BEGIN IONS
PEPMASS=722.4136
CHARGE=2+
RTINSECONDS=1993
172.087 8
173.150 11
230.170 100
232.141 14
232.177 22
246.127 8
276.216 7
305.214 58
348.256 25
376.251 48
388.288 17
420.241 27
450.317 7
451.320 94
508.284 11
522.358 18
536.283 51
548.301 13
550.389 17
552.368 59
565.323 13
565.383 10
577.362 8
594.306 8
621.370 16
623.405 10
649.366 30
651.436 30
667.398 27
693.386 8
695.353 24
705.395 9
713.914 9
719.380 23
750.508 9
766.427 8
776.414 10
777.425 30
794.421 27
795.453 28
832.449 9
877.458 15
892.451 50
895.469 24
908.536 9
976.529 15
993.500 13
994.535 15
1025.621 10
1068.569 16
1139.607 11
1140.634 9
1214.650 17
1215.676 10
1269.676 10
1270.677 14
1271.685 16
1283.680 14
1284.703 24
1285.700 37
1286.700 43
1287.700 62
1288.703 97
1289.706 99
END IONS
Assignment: (+304.21)-AC(+57.02)IQDTK(+304.21), 99%
Modifications: a TMTpro tag on the N-terminus, carbamidomethylation on C2 and a TMTpro tag on K7
Elemental formula: C49[13C]14H108N12[15N]4O19S
Precursor error: +5.4 ppm
Share of listed intensity explained: 36%
Residues whose order the peaks leave open: none
Identified fragments:
451.320	y1
552.368	y2
305.214	whole tag
536.283	b2
892.451	b5
376.251	b1
649.366	b3
777.425	b4
795.453	y4
667.398	y3
348.256	a1
1068.569	y6
621.370	a3
993.500	b6
508.284	a2
908.536	y5

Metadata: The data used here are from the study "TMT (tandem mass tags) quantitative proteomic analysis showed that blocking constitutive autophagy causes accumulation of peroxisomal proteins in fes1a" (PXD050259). Source organism: Arabidopsis thaliana. Proteolysis was carried out with trypsin. Which instrument and fragmentation? Q Exactive HF and HCD.